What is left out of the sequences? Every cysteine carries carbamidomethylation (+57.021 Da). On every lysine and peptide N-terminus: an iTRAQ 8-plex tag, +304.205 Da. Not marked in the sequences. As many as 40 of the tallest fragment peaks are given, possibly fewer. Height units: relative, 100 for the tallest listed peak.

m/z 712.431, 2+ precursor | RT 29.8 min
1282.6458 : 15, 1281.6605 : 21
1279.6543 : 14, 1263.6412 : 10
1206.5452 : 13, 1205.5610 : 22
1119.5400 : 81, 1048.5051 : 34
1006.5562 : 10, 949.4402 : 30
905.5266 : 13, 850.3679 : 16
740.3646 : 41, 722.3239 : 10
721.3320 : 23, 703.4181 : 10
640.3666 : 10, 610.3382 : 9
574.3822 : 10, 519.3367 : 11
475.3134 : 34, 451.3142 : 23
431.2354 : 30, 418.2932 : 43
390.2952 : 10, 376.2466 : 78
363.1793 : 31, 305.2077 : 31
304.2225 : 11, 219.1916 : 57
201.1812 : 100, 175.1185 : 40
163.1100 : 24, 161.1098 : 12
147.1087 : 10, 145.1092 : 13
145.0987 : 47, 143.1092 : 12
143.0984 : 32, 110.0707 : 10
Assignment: ITPEEVK (prob. 90%)
Modifications: only the fixed ones
Chemical formula: C50[13C]14H110N14[15N]2O19
Theoretical neutral mass: 1422.8544 Da
Matched intensity: 14%
Cleavages seen: 3 of 6
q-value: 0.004
Annotated peaks: 418.2932: b(1); 305.2077: whole tag; 451.3142: y(1); 905.5266: y(5); 519.3367: b(2); 703.4181: precursor-H2O 2+; 390.2952: a(1); 1006.5562: y(6)

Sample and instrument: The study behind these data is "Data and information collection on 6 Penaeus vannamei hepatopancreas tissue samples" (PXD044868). The sample was prepared from Penaeus vannamei. The sample: material: hepatopancreas; treatment: white spot syndrome virus infection; time: 12 h post infection. The proteins underwent trypsin digestion. The peptides were measured on Q Exactive HF.